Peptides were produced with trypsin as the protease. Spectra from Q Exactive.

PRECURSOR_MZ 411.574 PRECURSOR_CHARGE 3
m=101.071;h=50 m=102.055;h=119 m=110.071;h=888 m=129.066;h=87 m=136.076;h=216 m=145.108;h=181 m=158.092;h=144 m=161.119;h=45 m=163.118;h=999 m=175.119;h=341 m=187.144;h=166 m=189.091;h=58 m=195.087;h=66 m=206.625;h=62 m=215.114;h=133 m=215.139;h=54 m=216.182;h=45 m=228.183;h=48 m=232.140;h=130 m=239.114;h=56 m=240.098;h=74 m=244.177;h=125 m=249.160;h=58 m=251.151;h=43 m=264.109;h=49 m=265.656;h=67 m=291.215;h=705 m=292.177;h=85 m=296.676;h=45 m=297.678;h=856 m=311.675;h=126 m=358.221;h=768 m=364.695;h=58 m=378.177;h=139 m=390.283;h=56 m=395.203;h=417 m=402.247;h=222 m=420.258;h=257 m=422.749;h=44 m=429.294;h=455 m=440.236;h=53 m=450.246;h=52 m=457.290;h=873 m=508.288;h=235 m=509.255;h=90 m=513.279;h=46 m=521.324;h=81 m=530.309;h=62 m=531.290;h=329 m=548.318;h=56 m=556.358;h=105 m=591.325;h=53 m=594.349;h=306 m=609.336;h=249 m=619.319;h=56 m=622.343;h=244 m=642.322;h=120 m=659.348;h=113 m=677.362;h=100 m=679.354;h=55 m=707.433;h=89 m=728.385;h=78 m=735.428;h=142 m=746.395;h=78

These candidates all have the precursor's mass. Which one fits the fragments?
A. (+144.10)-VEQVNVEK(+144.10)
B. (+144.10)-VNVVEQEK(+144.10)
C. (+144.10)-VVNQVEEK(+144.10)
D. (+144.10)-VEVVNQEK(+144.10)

(+144.10)-VNVVEQEK(+144.10), option B.

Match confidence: near certain, 99%
Fragment ions: imm Q (101.071) | imm E (102.055) | whole tag (145.108) | a1 (216.182) | b1 (244.177) | y3-18^2+ (265.656) | y1 (291.215) | b2 (358.221) | y2-18 (402.247) | y2 (420.258) | a3 (429.294) | b3 (457.290) | y3-18 (530.309) | y3-17 (531.290) | y3 (548.318) | b4 (556.358) | y4-18 (659.348) | y4 (677.362)